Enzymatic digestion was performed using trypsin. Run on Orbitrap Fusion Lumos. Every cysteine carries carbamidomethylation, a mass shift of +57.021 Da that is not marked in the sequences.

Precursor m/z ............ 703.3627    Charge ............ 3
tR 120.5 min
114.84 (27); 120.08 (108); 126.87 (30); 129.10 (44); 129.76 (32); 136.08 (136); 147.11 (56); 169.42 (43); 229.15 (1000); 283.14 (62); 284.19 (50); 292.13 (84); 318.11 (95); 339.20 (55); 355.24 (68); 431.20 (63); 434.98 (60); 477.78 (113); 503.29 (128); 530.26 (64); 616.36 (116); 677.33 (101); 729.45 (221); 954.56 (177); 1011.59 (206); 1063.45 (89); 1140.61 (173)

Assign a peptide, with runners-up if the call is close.
  VGMELFYQEGPQLINEIK (0.99)

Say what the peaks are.
Imm-F at 120.08, a2 at 129.10, Imm-Y at 136.08, y1 at 147.11, int. GPQ at 283.14, int. YQ at 292.13, int. GME at 318.11, int. QLI at 355.24, int. GMEL at 431.20, y8^2+ at 477.78, y4 at 503.29, b5 at 530.26, y5 at 616.36, b6 at 677.33, y6 at 729.45, y8 at 954.56, y9 at 1011.59, y10 at 1140.61

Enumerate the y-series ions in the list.
y1, y4, y5, y6, y8, y9 and y10.